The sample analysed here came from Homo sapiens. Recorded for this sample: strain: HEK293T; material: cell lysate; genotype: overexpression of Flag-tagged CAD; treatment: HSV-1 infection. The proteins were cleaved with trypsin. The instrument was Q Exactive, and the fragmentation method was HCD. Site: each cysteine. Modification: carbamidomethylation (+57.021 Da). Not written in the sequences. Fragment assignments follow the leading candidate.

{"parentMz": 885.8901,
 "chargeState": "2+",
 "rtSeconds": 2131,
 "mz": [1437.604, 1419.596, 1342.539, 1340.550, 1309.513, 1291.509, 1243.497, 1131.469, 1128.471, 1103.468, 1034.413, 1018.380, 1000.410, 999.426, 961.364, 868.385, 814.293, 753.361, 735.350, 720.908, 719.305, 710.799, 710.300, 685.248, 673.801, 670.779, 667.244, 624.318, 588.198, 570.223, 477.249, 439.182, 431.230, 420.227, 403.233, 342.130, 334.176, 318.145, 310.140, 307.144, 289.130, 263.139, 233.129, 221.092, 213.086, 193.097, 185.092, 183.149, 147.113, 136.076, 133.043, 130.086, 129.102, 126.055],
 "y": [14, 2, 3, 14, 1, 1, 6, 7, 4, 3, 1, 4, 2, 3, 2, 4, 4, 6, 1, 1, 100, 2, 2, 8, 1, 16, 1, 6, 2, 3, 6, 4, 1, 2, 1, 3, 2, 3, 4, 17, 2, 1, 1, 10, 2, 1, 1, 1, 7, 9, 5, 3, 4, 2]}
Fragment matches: {"129.102": "y1-H2O", "130.086": "y1-NH3", "133.043": "Imm-C(cam)", "136.076": "Imm-Y", "147.113": "y1", "185.092": "internal-PD-CO", "193.097": "a2", "213.086": "internal-PD", "221.092": "b2", "307.144": "y2", "310.140": "internal-PPD", "334.176": "b3", "342.130": "internal-PDE", "403.233": "a4", "420.227": "y3", "431.230": "b4", "439.182": "internal-PPDE", "477.249": "y4", "570.223": "internal-PPDEM", "588.198": "internal-PDEMD", "624.318": "y5", "670.779": "y11^2", "685.248": "internal-PPDEMD", "710.300": "y12-H2O^2", "710.799": "y12-NH3^2", "719.305": "y12^2", "735.350": "y6-H2O", "753.361": "y6", "868.385": "y7", "999.426": "y8", "1000.410": "b9-H2O", "1128.471": "y9", "1243.497": "y10", "1340.550": "y11", "1419.596": "y12-H2O", "1437.604": "y12"}
ID: YGIPPDEMDEFGLCK, firm
Chemical formula: C78H115N17O26S2
Error: +0.9 ppm
Explained intensity: 87%
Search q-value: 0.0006
Protein match: Multifunctional protein CAD (CAD, P27708)
Measured neutral mass: 1769.766 Da
Specificity: one end was not made by the enzyme
Residues the ladder does not order: Y1-G2